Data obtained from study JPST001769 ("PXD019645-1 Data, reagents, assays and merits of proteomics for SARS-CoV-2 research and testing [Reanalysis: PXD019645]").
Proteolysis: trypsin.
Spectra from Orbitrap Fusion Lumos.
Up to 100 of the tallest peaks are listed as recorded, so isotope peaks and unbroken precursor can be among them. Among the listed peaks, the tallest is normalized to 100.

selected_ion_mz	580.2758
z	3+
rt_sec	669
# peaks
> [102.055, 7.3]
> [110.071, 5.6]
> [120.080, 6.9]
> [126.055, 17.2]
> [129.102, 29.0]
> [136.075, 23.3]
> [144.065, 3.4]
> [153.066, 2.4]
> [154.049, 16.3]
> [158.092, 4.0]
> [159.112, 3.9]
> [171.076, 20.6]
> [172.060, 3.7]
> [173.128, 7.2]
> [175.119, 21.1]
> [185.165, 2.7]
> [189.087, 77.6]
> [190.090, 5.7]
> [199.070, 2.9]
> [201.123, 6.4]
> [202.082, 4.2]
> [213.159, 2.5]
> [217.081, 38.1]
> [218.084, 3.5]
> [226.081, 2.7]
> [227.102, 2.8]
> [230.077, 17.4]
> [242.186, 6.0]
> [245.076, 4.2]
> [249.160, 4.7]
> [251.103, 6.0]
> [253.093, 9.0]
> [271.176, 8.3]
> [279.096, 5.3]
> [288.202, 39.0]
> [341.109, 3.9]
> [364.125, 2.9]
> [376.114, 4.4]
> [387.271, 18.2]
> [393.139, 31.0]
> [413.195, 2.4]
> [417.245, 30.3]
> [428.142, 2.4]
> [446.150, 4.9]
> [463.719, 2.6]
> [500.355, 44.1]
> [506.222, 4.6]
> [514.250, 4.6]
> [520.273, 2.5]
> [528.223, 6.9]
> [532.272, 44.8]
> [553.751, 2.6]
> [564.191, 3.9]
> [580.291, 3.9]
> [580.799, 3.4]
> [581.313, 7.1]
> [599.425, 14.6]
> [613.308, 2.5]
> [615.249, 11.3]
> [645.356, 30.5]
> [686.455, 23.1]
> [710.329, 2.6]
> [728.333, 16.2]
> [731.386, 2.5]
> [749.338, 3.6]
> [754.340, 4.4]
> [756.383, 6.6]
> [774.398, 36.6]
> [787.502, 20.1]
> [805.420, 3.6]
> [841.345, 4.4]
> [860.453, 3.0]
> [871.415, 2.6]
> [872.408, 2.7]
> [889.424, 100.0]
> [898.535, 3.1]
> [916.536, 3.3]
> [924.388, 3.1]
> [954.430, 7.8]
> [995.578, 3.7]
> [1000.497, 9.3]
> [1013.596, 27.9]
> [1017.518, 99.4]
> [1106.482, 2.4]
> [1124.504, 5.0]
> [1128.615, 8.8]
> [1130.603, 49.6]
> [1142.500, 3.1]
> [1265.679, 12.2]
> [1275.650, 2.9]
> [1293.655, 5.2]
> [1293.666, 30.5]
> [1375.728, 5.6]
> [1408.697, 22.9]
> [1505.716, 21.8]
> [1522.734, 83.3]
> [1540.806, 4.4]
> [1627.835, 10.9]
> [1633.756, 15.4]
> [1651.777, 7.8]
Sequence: SENDYLKDELDELR 0.99
PTMs: none
Calculated mass: 1737.8057 Da
Mass error: -0.1 ppm
Backbone bonds with an ion: 13 of 13
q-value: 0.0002
Observed mass: 1737.806 Da
Residues the ladder does not order: none
Peak annotations:
| m/z | ion |
|---|---|
| 102.055 | E immonium |
| 136.075 | Y immonium |
| 158.092 | y1-NH3 |
| 175.119 | y1 |
| 189.087 | a2 |
| 190.090 | a2 M+1 |
| 199.070 | b2-H2O |
| 202.082 | ND-CO internal |
| 217.081 | b2 |
| 218.084 | b2 M+1 |
| 230.077 | ND internal |
| 242.186 | LK internal |
| 245.076 | DE internal |
| 251.103 | DY-CO internal |
| 271.176 | y2-NH3 |
| 279.096 | DY internal |
| 288.202 | y2 |
| 393.139 | NDY internal |
| 417.245 | y3 |
| 428.142 | b4-H2O |
| 446.150 | b4 |
| 506.222 | NDYL internal |
| 520.273 | DYLK internal |
| 532.272 | y4 |
| 645.356 | y5 |
| 756.383 | y6-H2O |
| 774.398 | y6 |
| 871.415 | y7-H2O |
| 889.424 | y7 |
| 1000.497 | y8-NH3 |
| 1017.518 | y8 |
| 1130.603 | y9 |
| 1275.650 | y10-H2O |
| 1293.666 | y10 |
| 1408.697 | y11 |
| 1505.716 | y12-NH3 |
| 1522.734 | y12 |
| 1633.756 | y13-H2O |
| 1651.777 | y13 |